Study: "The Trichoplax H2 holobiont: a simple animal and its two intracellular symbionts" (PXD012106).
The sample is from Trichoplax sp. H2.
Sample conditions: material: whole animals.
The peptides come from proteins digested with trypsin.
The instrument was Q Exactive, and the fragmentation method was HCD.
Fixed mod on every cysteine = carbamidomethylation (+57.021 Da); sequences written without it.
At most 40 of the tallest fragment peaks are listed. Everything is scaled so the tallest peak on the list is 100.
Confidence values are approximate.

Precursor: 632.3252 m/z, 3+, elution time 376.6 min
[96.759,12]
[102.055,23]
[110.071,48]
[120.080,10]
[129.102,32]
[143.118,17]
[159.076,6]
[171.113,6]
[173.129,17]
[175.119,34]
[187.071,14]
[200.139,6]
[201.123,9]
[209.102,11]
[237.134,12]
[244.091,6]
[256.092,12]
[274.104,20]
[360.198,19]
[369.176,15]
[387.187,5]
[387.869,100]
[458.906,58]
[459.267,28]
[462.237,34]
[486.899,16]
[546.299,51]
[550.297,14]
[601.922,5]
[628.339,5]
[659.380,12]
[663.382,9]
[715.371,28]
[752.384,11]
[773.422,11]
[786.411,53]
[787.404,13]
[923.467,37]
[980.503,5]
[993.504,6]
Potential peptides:
1. GLLHEISEGGENLSVGQR (confidence 99%)
Molecular formula: C79H131N25O29
Precursor error: -0.4 ppm
Explained intensity: 39%
Bond coverage: 10 of 17
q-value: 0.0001
Protein: Multidrug resistance-associated protein 1 (TRIADDRAFT_50946, B3S9B6)
Protein positions: 1210-1227
Precursor neutral mass: 1893.954 Da
Order not shown by the fragments: G1-L2, L3-E5, S7-G10, G16-Q17
Fragment annotation:
  102.055 imm. E
  110.071 imm. H
  143.118 a2
  171.113 b2
  175.119 y1
  244.091 internal EGG
  256.092 internal SEG-H2O
  274.104 internal SEG
  360.198 y3
  387.187 internal ISEG
  459.267 y4
  546.299 y5
  550.297 b5
  659.380 y6
  663.382 b6
  773.422 y7
  993.504 b10